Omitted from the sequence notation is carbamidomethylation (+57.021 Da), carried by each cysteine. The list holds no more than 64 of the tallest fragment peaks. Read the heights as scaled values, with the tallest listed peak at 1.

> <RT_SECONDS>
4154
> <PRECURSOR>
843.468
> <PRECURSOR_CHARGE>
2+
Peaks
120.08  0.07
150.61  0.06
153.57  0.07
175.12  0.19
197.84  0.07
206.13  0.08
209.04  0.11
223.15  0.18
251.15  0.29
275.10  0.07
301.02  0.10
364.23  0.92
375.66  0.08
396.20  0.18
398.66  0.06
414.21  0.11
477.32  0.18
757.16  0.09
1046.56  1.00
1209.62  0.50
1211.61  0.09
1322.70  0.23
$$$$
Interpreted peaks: 1046.56 is y9, 364.23 is b3, 1209.62 is y10, 251.15 is int. LH, 1322.70 is y11, 175.12 is y1, 477.32 is b4, 223.15 is int. LH-28, 414.21 is int. HLY
Proposed peptide: LLHLYPQYVAAIER
Match probability: 90%
Modified residues: none; Elemental formula: C80H124N20O20; Calculated mass: 1684.9301 Da; Species: Nitrospira moscoviensis; Neutral mass: 1684.921 Da; Order not shown by the fragments: L1-H3, P6-E13

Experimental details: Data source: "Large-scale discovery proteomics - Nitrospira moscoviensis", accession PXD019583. Sample species: Nitrospira moscoviensis. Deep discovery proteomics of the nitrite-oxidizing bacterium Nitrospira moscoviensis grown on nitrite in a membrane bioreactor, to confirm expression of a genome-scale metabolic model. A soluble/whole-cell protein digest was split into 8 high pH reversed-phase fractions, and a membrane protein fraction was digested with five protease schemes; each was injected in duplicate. Recorded for this sample: run type: fraction series; strain: M-1; genome: NZ_CP011801.1; material: cells; medium: NOB mineral salts medium with nitrite; setting: membrane bioreactor, steady state; extract: soluble protein fraction, high pH reversed-phase fractionated; fraction: high pH fraction 7. Cleavage enzyme: trypsin. Run on Q Exactive.